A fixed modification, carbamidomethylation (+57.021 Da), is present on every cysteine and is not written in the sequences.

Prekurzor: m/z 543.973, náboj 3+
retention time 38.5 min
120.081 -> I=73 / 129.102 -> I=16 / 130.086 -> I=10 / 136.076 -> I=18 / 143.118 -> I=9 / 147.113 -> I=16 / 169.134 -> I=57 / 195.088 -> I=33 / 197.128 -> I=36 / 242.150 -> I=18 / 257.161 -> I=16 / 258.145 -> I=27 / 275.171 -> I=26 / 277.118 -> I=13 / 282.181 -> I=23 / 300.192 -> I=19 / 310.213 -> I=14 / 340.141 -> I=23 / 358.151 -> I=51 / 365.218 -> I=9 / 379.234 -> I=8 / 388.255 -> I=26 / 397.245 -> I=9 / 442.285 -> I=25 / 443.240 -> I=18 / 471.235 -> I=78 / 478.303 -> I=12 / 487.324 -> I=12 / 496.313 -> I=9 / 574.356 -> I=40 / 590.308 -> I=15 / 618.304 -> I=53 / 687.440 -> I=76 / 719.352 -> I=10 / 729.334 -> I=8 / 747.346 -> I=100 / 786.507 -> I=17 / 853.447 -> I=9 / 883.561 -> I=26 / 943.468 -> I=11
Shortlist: {"HGYIFEPVLSVIQK": "99%"}
Modifications: none | Chemical formula: C78H120N18O20 | Matched intensity: 96% | Protein: Type IV pilus assembly PilZ (Cthe_0888, A3DDU3) | Location: 38-51 | Organism: Acetivibrio thermocellus | Neutral mass: 1628.897 Da
Marked peaks: 747.346: b6; 471.235: b4; 687.440: y6; 120.081: immonium F; 169.134: int PV-28; 618.304: b5; 358.151: b3; 574.356: y5; 197.128: int PV; 195.088: b2; 258.145: y2-17; 883.561: y8; 388.255: y3; 275.171: y2; 442.285: y8(2+); 340.141: b3-18; 282.181: int VLS-18; 300.192: int VLS; 443.240: a4; 242.150: int IQ; 136.076: immonium Y; 786.507: y7; 129.102: y1-18; 147.113: y1; 257.161: y2-18; 590.308: a5; 310.213: int PVL; 277.118: int FE; 487.324: y4; 943.468: b8; 719.352: a6; 130.086: y1-17; 397.245: int PVLS; 496.313: int PVLSV; 729.334: b6-18

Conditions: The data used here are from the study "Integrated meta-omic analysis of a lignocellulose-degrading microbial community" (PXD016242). Experimental condition: organism: SEM1b microbial consortium (Ruminiclostridium thermocellum, Coprothermobacter proteolyticus, Methanothermobacter thermautotrophicus and others); material: cells from culture; medium: spruce cellulose medium; time: 13 h. Peptides were produced with trypsin as the protease. Fragmentation was carried out by HCD, with Q Exactive as the instrument.